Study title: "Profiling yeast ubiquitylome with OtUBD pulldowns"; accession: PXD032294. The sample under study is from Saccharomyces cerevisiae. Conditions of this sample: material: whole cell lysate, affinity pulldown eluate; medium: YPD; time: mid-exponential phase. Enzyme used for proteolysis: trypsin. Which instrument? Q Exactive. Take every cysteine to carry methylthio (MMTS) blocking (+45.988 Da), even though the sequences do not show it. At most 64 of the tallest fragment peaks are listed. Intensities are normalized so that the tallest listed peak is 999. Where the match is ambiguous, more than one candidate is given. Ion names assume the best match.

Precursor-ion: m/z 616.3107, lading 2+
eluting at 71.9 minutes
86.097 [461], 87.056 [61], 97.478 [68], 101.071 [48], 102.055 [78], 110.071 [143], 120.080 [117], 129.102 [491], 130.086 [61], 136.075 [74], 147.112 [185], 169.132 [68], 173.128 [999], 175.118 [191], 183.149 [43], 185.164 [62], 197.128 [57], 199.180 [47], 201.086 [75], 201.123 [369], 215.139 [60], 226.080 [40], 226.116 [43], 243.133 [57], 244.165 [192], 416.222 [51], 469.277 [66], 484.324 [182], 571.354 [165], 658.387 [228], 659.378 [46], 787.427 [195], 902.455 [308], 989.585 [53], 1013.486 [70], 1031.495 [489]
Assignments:
y1 +R 175.118
y4 +PLV 484.324
y5 +S 571.354
y6 +S 658.387
y7 +E 787.427
y8 +D 902.455
y9 +E 1031.495
b2 +SI 201.123
y9-H2O 1013.486
a2 173.128
IE-CO internal 215.139
IE internal 243.133
imm(L/I) 86.097
imm(E) 102.055
Rank 1: SIEDESSPLVR
Est. probability: 0.99
Molecular formula: C51H86N14O21
Calculated mass: 1230.6092 Da
Bonds covered: 7 of 10
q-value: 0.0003
Protein match: tRNA (guanosine(18)-2'-O)-methyltransferase (TRM3, Q07527)
Observed mass: 1230.607 Da
Stretches of unproven order: S1-I2, P8-V10